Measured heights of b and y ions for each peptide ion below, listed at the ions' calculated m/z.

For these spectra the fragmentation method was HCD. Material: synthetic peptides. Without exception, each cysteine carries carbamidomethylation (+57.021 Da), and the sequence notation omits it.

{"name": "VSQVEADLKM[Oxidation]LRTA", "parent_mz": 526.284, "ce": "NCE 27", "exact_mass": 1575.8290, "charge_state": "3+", "Mz": [187.108, 315.166, 347.204, 368.213, 414.235, 424.755, 460.288, 482.268, 517.787, 582.308, 607.323, 631.842, 695.872, 729.341, 735.418, 739.388, 848.502, 963.529, 1034.566, 1163.609, 1262.677], "rel": [159, 55, 11, 19, 19, 164, 24, 28, 107, 270, 44, 515, 421, 8, 21, 999, 28, 22, 23, 24, 7], "assignment": ["b2", "b3", "y3", "y6++", "b4", "y7++", "y4", "y8++", "y9++", "y10++", "y5", "y11++", "y12++", "b7", "y6", "y13++", "y7", "y8", "y9", "y10", "y11"]}

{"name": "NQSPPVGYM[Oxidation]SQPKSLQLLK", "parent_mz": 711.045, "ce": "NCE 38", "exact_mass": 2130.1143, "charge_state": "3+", "Mz": [147.113, 243.109, 260.197, 330.141, 373.281, 463.805, 501.340, 614.424, 644.868, 726.400, 754.911, 804.445, 829.551, 852.971, 901.498, 926.603, 1054.662, 1141.694, 1288.729], "rel": [231, 999, 208, 293, 147, 39, 82, 62, 19, 43, 123, 49, 15, 198, 207, 502, 15, 111, 32], "assignment": ["y1", "b2", "y2", "b3", "y3", "y8++", "y4", "y5", "y11++", "y12++", "y13++", "y14++", "y7", "y15++", "y16++", "y8", "y9", "y10", "y11"]}

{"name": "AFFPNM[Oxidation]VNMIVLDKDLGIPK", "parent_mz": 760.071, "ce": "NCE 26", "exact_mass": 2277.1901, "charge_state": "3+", "Mz": [147.113, 219.113, 244.166, 357.250, 366.181, 385.742, 414.271, 499.798, 527.355, 549.332, 728.416, 770.477, 777.950, 851.468, 885.504, 908.489, 957.015, 998.588, 1030.550, 1097.656, 1455.824], "rel": [29, 472, 305, 9, 146, 11, 10, 37, 52, 14, 50, 12, 34, 43, 56, 103, 999, 75, 206, 42, 11], "assignment": ["y1", "b2", "y2", "y3", "b3", "y7++", "y4", "y9++", "y5", "y10++", "y13++", "y7", "y14++", "y15++", "y8", "y16++", "y17++", "y9", "y18++", "y10", "y13"]}

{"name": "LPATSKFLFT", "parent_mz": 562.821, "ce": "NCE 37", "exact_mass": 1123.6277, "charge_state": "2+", "Mz": [120.066, 211.144, 267.134, 282.181, 373.216, 506.279, 655.381, 742.413, 745.424, 843.461, 914.498], "rel": [468, 748, 999, 324, 173, 402, 173, 320, 637, 547, 381], "assignment": ["y1", "b2", "y2", "b3", "b7++", "y9++", "y5", "y6", "b7", "y7", "y8"]}

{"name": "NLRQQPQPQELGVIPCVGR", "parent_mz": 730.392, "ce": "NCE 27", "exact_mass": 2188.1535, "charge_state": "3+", "Mz": [175.119, 232.140, 294.650, 320.680, 331.209, 351.192, 369.206, 384.235, 433.236, 481.762, 491.239, 512.294, 545.791, 588.292, 610.313, 614.329, 640.353, 662.856, 666.855, 695.365, 701.376, 737.405, 744.900, 775.411, 800.445, 801.442, 839.441, 857.466, 865.464, 970.550, 981.521, 1090.575, 1099.593, 1219.618, 1227.651, 1324.704, 1389.723, 1488.792, 1601.876], "rel": [15, 56, 168, 21, 17, 49, 35, 33, 131, 36, 33, 45, 79, 868, 297, 17, 465, 513, 147, 214, 394, 84, 194, 88, 182, 138, 19, 822, 999, 233, 31, 42, 188, 61, 27, 195, 28, 24, 29], "assignment": ["y1", "y2", "y5++", "b5++", "y3", "y6++", "b6++", "b3", "b7++", "b8++", "y4", "b4", "b9++", "y5", "b10++", "y11++", "b5", "y12++", "b11++", "b12++", "y6", "b6", "b13++", "y14++", "y7", "b14++", "y15++", "y8", "b7", "y9", "y17++", "b9", "y10", "b10", "y11", "y12", "b12", "b13", "b14"]}

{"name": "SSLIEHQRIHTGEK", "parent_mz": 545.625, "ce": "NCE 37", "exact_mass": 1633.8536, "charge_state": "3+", "Mz": [147.113, 175.071, 276.155, 288.155, 333.177, 334.174, 420.738, 434.225, 476.254, 484.767, 553.297, 571.283, 617.818, 667.341, 674.360, 684.367, 730.902, 774.418, 840.469, 951.501, 968.527, 1105.586, 1234.629], "rel": [249, 305, 68, 164, 286, 20, 43, 434, 62, 103, 663, 153, 754, 21, 999, 80, 445, 144, 151, 73, 178, 127, 66], "assignment": ["y1", "b2", "y2", "b3", "y3", "b6++", "y7++", "y4", "b8++", "y8++", "y9++", "y5", "y10++", "b6", "y11++", "y6", "y12++", "y13++", "y7", "b8", "y8", "y9", "y10"]}

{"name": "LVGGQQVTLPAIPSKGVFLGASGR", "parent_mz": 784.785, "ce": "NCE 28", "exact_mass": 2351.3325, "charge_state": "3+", "Mz": [175.119, 213.160, 270.181, 327.203, 447.231, 455.261, 539.804, 560.315, 583.320, 588.330, 644.872, 682.388, 707.383, 728.917, 783.436, 806.452, 835.983, 863.473, 885.517, 896.520, 949.547, 1013.576, 1042.087, 1064.610, 1070.597, 1078.600, 1175.653, 1177.694, 1456.827], "rel": [69, 310, 76, 36, 100, 116, 25, 43, 111, 807, 66, 102, 131, 999, 69, 31, 755, 199, 502, 132, 344, 69, 92, 69, 648, 44, 478, 99, 191], "assignment": ["y1", "b2", "b3", "b4", "y5", "b5", "y11++", "y6", "b6", "y12++", "y13++", "b7", "y7", "y15++", "b8", "y8", "y17++", "y9", "y18++", "b9", "y19++", "y20++", "y21++", "b11", "y22++", "y11", "y12", "b12", "y15"]}